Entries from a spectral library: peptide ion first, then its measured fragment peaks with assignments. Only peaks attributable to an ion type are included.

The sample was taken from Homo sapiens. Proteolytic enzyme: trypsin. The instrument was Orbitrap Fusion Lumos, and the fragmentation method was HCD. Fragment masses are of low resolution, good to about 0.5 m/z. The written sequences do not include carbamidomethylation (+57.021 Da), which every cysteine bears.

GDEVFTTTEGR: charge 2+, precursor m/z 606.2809
155.06	9	b2-H2O
172.96	36	b2
175.13	9	y1
232.13	11	y2
284.11	6	b3-H2O
302.18	34	b3
344.23	6	y3-NH3
361.17	7	y3
373.14	7	a4
401.25	8	b4
462.27	8	y4
520.51	12	y9++
563.31	15	y5
564.37	4	y5 M+1
664.42	51	y6
665.38	9	y6 M+1
811.45	100	y7
812.40	35	y7 M+1
910.51	24	y8
911.58	6	y8 M+1
Confidence: confident, 99%